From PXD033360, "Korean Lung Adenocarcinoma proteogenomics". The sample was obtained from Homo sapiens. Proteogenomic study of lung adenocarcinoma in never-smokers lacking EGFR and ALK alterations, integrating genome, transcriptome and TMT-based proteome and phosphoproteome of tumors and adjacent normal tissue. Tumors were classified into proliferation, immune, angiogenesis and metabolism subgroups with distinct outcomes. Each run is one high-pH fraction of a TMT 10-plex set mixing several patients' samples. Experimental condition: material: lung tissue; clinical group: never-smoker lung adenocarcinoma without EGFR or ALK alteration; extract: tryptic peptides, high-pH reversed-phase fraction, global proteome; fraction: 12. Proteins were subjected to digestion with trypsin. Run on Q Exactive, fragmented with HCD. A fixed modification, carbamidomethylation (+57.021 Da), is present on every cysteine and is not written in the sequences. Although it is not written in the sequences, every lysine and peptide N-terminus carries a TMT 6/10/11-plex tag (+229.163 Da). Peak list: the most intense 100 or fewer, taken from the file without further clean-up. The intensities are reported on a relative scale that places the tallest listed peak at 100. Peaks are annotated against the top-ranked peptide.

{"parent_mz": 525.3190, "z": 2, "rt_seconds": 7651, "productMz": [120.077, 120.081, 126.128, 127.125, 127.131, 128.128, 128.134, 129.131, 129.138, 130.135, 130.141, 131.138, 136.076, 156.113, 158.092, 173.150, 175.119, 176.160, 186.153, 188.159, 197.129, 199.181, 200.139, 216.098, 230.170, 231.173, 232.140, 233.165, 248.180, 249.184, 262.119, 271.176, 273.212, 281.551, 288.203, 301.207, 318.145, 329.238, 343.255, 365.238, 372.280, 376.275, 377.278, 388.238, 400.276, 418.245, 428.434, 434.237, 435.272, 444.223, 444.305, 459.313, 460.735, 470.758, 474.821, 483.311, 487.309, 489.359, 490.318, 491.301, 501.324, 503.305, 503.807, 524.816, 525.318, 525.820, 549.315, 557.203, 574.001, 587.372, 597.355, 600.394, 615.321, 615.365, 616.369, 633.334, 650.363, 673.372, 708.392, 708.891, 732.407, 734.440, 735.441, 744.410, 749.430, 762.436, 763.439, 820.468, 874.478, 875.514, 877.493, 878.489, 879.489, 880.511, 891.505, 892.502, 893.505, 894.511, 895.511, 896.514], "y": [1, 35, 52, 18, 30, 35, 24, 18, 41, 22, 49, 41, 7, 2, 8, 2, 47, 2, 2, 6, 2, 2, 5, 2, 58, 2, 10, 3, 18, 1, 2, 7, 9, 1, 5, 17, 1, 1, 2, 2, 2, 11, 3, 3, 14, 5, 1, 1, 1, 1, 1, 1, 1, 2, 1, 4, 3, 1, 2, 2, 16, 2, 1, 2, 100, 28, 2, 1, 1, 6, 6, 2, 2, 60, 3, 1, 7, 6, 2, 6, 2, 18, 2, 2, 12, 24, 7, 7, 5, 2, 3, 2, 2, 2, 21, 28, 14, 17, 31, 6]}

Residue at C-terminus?
Arginine (R).

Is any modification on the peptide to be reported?
No, there is none to report.

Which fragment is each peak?
175.119: y1
288.203: y2
435.272: y3
549.315: y4
650.363: y5
749.430: y6
301.207: b1
400.276: b2
501.324: b3
615.365: b4
762.436: b5
875.514: b6
158.092: y1-NH3
271.176: y2-NH3
418.245: y3-NH3
633.334: y5-NH3
732.407: y6-NH3
483.311: b3-H2O
597.355: b4-H2O
273.212: a1
372.280: a2
587.372: a4
734.440: a5
525.318: prec²⁺
216.098: internal TN
262.119: internal NF
120.081: Imm-F
230.170: tag ion
126.128: reporter
127.125: reporter
127.131: reporter
128.128: reporter
128.134: reporter
129.131: reporter
129.138: reporter
130.135: reporter
130.141: reporter
131.138: reporter
231.173: tag ion iso1
525.820: prec²⁺ iso1
616.369: b4 iso1
735.441: a5 iso1
763.439: b5 iso1

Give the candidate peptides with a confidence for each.
AVTNFIR, probability 0.99